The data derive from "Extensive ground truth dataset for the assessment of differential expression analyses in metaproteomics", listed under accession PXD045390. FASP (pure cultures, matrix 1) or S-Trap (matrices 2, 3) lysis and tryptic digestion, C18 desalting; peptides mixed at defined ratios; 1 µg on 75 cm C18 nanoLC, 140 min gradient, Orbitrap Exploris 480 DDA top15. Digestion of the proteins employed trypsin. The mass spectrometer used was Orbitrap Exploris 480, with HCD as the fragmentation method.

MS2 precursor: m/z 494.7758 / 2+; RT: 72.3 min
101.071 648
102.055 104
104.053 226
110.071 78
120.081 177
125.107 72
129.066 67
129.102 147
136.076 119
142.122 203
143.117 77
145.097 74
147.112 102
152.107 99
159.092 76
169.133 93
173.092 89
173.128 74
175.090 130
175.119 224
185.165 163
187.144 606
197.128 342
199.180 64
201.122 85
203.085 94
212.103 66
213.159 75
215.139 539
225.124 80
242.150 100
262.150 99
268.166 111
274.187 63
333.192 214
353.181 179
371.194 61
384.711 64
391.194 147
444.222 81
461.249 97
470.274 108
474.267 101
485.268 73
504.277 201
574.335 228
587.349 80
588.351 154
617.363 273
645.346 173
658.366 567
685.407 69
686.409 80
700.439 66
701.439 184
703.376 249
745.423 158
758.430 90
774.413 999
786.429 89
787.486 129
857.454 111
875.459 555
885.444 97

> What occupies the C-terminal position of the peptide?
K, that is, lysine.

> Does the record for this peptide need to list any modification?
No, none.

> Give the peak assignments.
101.071 (Q immonium) | 102.055 (E immonium) | 129.102 (y1-H2O+) | 147.112 (y1+) | 159.092 (W immonium) | 187.144 (a2+) | 197.128 (b2-H2O+) | 215.139 (b2+) | 268.166 (b3-H2O+) | 333.192 (y2+) | 353.181 (internal ELQ-H2O) | 371.194 (internal ELQ) | 444.222 (y3-NH3+) | 461.249 (y3+) | 574.335 (y4+) | 703.376 (y5+) | 774.413 (y6+) | 857.454 (y7-H2O+) | 875.459 (y7+)

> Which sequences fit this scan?
LTAELQWK 99%

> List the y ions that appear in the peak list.
y1, y2, y3, y4, y5, y6 and y7.

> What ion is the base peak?
m/z 774.413 is assigned as y6+, that is, the last 6 residues (AELQWK), charge 1+.